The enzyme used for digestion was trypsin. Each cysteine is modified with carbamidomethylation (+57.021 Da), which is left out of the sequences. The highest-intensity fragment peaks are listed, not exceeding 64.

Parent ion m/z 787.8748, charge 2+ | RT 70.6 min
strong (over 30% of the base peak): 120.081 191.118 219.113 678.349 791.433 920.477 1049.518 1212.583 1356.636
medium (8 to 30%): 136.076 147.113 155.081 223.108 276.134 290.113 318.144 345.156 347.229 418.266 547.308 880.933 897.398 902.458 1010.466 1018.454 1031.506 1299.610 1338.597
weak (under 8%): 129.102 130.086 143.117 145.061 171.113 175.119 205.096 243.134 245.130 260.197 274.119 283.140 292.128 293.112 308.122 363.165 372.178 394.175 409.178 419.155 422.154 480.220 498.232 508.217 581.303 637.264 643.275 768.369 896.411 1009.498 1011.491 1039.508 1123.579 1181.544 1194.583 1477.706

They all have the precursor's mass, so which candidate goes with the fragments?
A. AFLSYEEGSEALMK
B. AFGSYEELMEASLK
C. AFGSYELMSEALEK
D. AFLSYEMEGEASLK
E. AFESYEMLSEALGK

Answer: B, AFGSYEELMEASLK.

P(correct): 0.99
Labelled peaks: {"120.081": "immonium F", "129.102": "y1-H2O", "130.086": "y1-NH3", "136.076": "immonium Y", "145.061": "int(GS)", "147.113": "y1", "191.118": "a2", "205.096": "int(FG)", "219.113": "b2", "243.134": "int(EL)", "245.130": "int(LM)", "260.197": "y2", "274.119": "int(FGS-H2O)", "276.134": "b3", "290.113": "int(GSY-H2O)", "292.128": "int(FGS)", "293.112": "int(YE)", "308.122": "int(GSY)", "345.156": "b4-H2O", "347.229": "y3", "363.165": "b4", "372.178": "int(EEL)", "418.266": "y4", "422.154": "int(YEE)", "508.217": "b5-H2O", "547.308": "y5", "637.264": "b6-H2O", "678.349": "y6", "791.433": "y7", "897.398": "b8", "902.458": "y8-H2O", "920.477": "y8", "1031.506": "y9-H2O", "1049.518": "y9", "1212.583": "y10", "1299.610": "y11", "1356.636": "y12"}